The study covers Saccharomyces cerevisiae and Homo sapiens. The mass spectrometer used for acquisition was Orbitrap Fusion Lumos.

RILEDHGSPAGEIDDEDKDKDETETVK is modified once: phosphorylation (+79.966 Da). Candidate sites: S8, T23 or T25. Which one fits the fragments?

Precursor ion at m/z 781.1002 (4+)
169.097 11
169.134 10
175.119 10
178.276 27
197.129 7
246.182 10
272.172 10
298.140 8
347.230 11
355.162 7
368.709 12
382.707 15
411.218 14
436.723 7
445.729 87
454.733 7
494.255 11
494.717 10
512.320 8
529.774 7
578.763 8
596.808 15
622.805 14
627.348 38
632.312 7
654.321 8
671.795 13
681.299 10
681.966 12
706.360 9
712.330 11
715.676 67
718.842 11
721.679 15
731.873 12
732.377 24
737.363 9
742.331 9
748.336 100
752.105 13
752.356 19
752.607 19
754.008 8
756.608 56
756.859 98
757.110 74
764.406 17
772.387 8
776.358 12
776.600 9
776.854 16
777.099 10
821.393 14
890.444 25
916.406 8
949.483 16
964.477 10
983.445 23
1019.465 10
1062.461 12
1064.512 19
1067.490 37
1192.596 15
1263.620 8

The fragment evidence, y17++ at 983.445, y9+ at 1064.512 and y19++ at 1067.490, agrees with S8 but not with T23. It is S8, and not T25, that fits y17++ at 983.445, y9+ at 1064.512 and y19++ at 1067.490. The modification is assigned to S8: RILEDHGS[+79.9663]PAGEIDDEDKDKDETETVK.

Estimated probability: 99%
Peaks accounted for: 246.182: y2+; 347.230: y3+; 706.360: y6+; 821.393: y7+; 949.483: y8+; 1064.512: y9+; 596.808: y10++; 654.321: y11++; 718.842: y12++; 776.358: y13++; 983.445: y17++; 1067.490: y19++; 512.320: b4+; 627.348: b5+; 764.406: b6+; 382.707: b6++; 411.218: b7++; 494.717: b8++; 578.763: b10++; 671.795: b12++; 445.729: b8-H3PO4++; 494.255: b9-H3PO4++; 529.774: b10-H3PO4++; 622.805: b12-H3PO4++; 916.406: b17-H3PO4++; 756.608: precursor-H3PO4++++; 776.600: precursor-H2O++++; 776.854: precursor-NH3++++; 169.097: internal PA; 355.162: internal PAGE; 756.859: precursor-H3PO4++++ isotope; 757.110: precursor-H3PO4++++ 2nd isotope; 777.099: precursor-NH3++++ isotope